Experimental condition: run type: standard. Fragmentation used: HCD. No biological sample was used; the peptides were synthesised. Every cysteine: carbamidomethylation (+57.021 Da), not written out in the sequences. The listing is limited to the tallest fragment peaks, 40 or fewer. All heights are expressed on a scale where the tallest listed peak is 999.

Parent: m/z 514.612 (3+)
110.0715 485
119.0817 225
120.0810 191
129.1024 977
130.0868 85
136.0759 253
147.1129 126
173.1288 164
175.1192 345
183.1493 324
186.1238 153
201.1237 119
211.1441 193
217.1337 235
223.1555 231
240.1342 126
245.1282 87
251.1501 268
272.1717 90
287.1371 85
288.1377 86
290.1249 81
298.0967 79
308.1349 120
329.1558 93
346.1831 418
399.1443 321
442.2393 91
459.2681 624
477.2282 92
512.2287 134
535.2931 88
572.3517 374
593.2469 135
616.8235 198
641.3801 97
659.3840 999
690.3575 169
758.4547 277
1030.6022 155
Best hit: TCHLSGKVSLLGNR
Reliability: 99%
Chemical formula: C64H112N22O20S
Calculated mass: 1540.8144 Da
Explained intensity: 59%
Cleavages seen: 8 of 13
Precursor neutral mass: 1540.814 Da
Annotation:
110.0715 485 H immonium
119.0817 225 ?
120.0810 191 ?
129.1024 977 ?
130.0868 85 ?
136.0759 253 ?
147.1129 126 ?
173.1288 164 internal-LS-28
175.1192 345 y1
183.1493 324 ?
186.1238 153 internal-GK
201.1237 119 internal-LS
211.1441 193 ?
217.1337 235 ?
223.1555 231 internal-HL-28
240.1342 126 ?
245.1282 87 ?
251.1501 268 internal-HL
272.1717 90 ?
287.1371 85 ?
288.1377 86 ?
290.1249 81 ?
298.0967 79 internal-CH
308.1349 120 ?
329.1558 93 y3-17
346.1831 418 y3
399.1443 321 b3
442.2393 91 y4-17
459.2681 624 y4
477.2282 92 b9-17^2
512.2287 134 b4
535.2931 88 ?
572.3517 374 y5
593.2469 135 ?
616.8235 198 ?
641.3801 97 y6-18
659.3840 999 y6
690.3575 169 ?
758.4547 277 y7
1030.6022 155 y10